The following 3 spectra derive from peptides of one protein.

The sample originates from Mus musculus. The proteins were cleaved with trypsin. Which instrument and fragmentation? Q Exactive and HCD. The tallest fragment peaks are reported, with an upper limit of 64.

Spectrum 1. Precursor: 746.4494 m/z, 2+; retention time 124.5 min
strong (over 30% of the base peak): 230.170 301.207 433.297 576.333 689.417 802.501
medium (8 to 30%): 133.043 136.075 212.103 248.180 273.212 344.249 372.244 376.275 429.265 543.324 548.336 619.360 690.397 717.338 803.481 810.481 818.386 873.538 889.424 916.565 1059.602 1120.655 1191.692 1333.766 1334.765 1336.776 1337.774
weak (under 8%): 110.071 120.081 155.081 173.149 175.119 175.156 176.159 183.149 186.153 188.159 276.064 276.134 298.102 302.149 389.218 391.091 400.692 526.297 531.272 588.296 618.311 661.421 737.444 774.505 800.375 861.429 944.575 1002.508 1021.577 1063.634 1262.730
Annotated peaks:
376.28  y1 +K[TMT6plex]
433.30  y2 +G
619.36  y4 +AD
690.40  y5 +A
803.48  y6 +L
916.57  y7 +L
1063.63  y8 +F
1120.66  y9 +G
1191.69  y10 +A
301.21  b1 +[TMT6plex]-A
372.24  b2 +A
429.27  b3 +G
576.33  b4 +F
689.42  b5 +L
802.50  b6 +L
873.54  b7 +A
944.58  b8 +A
1059.60  b9 +D
273.21  a1
344.25  a2
548.34  a4
661.42  a5
774.51  a6
737.44  prec-H2O²⁺
276.13  int. AGF
389.22  int. AGFL
120.08  immonium F
230.17  whole tag
Peptide: [TMT6plex]-AAGFLLAADGK[TMT6plex]
Match probability: 99%

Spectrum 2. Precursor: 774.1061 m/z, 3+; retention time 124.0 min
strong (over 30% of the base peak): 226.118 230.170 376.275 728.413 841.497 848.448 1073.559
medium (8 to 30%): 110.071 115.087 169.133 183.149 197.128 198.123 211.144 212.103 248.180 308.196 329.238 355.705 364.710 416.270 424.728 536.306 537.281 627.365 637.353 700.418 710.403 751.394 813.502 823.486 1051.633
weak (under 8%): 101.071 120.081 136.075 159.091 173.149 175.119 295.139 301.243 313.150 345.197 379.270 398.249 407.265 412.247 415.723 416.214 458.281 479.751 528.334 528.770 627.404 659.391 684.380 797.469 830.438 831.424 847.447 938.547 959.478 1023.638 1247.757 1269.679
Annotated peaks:
376.28  y1 +K[TMT6plex]
536.31  y2 +C[Carbamidomethyl]
637.35  y3 +T
751.39  y4 +N
848.45  y5 +P
424.73  y5²⁺
1073.56  y7 +PQ
537.28  y7²⁺
1269.68  y9 +PV
329.24  b1 +[TMT6plex]-V
416.27  b2 +S
627.37  b4 +PN
728.41  b5 +T
841.50  b6 +I
938.55  b7 +P
1051.63  b8 +L
1247.76  b10 +PV
830.44  y5-H2O
831.42  y5-NH3
415.72  y5-H2O²⁺
416.21  y5-NH3²⁺
959.48  y6-NH3
479.75  y6-H2O²⁺
528.77  y7-NH3²⁺
710.40  b5-H2O
823.49  b6-H2O
301.24  a1
700.42  a5
813.50  a6
1023.64  a8
169.13  int. PV-CO
183.15  int. IP-CO
197.13  int. PV
198.12  int. PQ-CO
211.14  int. IP
212.10  int. PN
226.12  int. PQ
295.14  int. PNT-H2O
308.20  int. PLP
313.15  int. PNT
407.27  int. PLPV
101.07  immonium Q
230.17  whole tag
Peptide: [TMT6plex]-VSPNTIPLPVPQPNTC[Carbamidomethyl]K[TMT6plex]
Match probability: 99%

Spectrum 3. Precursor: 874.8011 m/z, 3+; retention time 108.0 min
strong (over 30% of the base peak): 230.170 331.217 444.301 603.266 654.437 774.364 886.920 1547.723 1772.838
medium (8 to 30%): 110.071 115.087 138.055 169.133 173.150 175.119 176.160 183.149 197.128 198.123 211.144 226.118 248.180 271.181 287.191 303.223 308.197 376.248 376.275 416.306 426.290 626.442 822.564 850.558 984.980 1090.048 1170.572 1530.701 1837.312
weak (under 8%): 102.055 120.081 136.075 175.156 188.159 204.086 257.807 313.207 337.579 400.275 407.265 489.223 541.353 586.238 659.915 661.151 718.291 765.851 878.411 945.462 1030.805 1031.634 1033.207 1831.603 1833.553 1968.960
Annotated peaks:
175.12  y1 +R
489.22  y4 +GPC[Carbamidomethyl]
603.27  y5 +N
718.29  y6 +D
1547.72  y11
774.36  y11²⁺
1772.84  y13 +PQ
886.92  y13²⁺
1968.96  y15 +PV
984.98  y15²⁺
1090.05  y17²⁺ +PL
331.22  b1 +[TMT6plex]-T
444.30  b2 +I
541.35  b3 +P
654.44  b4 +L
850.56  b6 +PV
586.24  y5-NH3
1530.70  y11-NH3
765.85  y11-NH3²⁺
878.41  y13-NH3²⁺
426.29  b2-H2O
303.22  a1
416.31  a2
626.44  a4
822.56  a6
169.13  int. PV-CO
183.15  int. IP-CO
197.13  int. PV
198.12  int. PQ-CO
211.14  int. IP
226.12  int. PQ
308.20  int. PLP
407.27  int. PLPV
945.46  int. PNTC[Carbamidomethyl]K[TMT6plex]D
230.17  whole tag
Peptide: [TMT6plex]-TIPLPVPQPNTC[Carbamidomethyl]K[TMT6plex]DNGPC[Carbamidomethyl]R
Match probability: 99%

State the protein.
Fibulin-2 (Fbln2, P37889).

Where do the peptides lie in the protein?
VSPNTIPLPVPQPNTCK (658-674), TIPLPVPQPNTCKDNGPCR (662-680), AAGFLLAADGK (966-976).

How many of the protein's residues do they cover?
That is 34 of 1221 residues, so 3%.